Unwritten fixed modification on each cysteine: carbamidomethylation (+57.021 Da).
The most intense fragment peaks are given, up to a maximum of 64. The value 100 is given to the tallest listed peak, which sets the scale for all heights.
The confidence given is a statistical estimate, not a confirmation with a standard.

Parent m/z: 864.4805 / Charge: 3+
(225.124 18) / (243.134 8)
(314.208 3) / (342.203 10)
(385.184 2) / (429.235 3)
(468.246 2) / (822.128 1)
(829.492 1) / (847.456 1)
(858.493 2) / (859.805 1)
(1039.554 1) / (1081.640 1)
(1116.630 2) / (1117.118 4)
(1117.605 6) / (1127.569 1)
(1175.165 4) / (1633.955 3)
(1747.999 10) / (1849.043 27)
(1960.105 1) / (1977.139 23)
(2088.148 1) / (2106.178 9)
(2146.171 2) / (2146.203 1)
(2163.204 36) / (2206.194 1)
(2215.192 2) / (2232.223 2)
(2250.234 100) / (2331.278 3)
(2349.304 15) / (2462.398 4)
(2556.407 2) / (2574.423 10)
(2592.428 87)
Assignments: 829.492 (y_7); 1633.955 (y_13); 1747.999 (y_14 +N); 1849.043 (y_15 +T); 1977.139 (y_16 +K); 2106.178 (y_17 +E); 2163.204 (y_18 +G); 2250.234 (y_19 +S); 2349.304 (y_20 +V); 1175.165 (y_20^2); 2462.398 (y_21 +L); 243.134 (b_2 +(+42.01)-SL); 342.203 (b_3 +V); 429.235 (b_4 +S); 1081.640 (y_9-NH3); 1960.105 (y_16-NH3); 2146.171 (y_18-NH3); 2232.223 (y_19-H2O); 1117.118 (y_19-NH3^2); 2331.278 (y_20-H2O); 225.124 (b_2-H2O); 468.246 (b_5-H2O); 314.208 (a_3)
Best candidate: (+42.01)-SLVSGEKTNFQFILRLLNTNVR
Confidence in the match: 90%
Modifications: acetylation on the N-terminus
Elemental formula: C116H191N33O34
Calculated monoisotopic mass: 2590.4231 Da
Matched intensity: 70%
Backbone bonds with an ion: 10 of 21
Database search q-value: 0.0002
Taxon: Verticillium dahliae
Observed mass: 2590.420 Da
Stretches of unproven order: F10-R15, L16-R22

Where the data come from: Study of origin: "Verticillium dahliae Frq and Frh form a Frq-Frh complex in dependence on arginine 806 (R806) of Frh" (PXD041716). Source species: Verticillium dahliae JR2. Conditions of this sample: strain: JR2; material: mycelium; medium: simulated xylem medium; time: 2 days; extract: GFP pull-down eluate. The sample was digested using trypsin. The instrument used was Q Exactive HF. Note that fragments of known charge are reported as if singly charged.